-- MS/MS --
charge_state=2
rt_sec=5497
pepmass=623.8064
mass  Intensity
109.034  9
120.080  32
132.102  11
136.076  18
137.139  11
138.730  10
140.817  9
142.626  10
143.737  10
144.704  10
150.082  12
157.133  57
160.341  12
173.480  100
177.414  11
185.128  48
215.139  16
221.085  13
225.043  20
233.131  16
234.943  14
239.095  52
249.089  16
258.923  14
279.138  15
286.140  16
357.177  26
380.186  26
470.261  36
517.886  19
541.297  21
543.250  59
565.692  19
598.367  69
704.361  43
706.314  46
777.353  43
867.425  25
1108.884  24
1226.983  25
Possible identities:
  ALADVAYYTM[Oxidation]L (0.99)
Elemental formula: C57H87N11O18S; Theoretical neutral mass: 1245.5951 Da; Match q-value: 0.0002; Neutral mass: 1245.598 Da; Order not fixed by the main ion series: A1-L2, A3-V5
Fragment matches: {"y1": 132.102, "Y immonium": 136.076, "a2": 157.133, "b2": 185.128, "y2-CH4SO": 215.139, "TM[Oxidation] internal": 249.089, "y2": 279.138, "ADV internal": 286.140, "ADVA internal": 357.177, "y3": 380.186, "b5": 470.261, "b6": 541.297, "y4": 543.250, "b7": 704.361, "y5": 706.314, "y6": 777.353, "b8": 867.425}

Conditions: In terms of species, the sample is from Homo sapiens. Conditions of this sample: run type: fraction series; strain: SK-N-MC expressing HLA-A*02:01; material: cells; health: Ewing sarcoma; treatment: untreated; extract: HLA class I peptides (bb7.2 immunoprecipitation); fraction: 4. Undigested sample; no protease applied. Which instrument? Orbitrap Fusion.